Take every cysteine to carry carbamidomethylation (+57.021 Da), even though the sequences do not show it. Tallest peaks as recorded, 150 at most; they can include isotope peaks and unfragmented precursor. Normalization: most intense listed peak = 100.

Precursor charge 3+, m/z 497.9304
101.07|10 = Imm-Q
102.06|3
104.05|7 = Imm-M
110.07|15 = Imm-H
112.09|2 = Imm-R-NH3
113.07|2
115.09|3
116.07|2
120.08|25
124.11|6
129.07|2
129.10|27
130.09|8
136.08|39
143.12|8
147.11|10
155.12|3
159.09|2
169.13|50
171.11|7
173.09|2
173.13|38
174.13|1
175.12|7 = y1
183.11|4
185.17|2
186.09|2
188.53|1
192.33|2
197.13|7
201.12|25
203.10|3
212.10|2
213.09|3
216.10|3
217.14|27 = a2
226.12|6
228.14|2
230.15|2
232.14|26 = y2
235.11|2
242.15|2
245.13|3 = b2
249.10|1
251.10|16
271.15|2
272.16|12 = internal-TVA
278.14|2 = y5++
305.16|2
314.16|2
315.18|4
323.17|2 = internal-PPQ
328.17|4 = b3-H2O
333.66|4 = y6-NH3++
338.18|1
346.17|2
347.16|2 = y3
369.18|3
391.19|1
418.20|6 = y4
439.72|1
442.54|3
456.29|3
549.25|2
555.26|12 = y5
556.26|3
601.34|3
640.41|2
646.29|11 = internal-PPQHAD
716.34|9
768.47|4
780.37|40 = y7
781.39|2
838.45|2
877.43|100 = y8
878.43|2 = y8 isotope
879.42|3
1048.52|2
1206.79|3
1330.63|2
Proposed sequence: LMTVAVPPQHADGR
Estimated probability: 99%
PTMs: none; Formula: C64H106N20O19S; Monoisotopic mass: 1490.7664 Da; Precursor mass error: +2.0 ppm; Bond coverage: 8 of 13

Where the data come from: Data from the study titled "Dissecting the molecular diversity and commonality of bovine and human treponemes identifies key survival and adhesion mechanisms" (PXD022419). Sample details: material: cell pellet. Digestion enzyme: trypsin. Acquisition instrument: Q Exactive.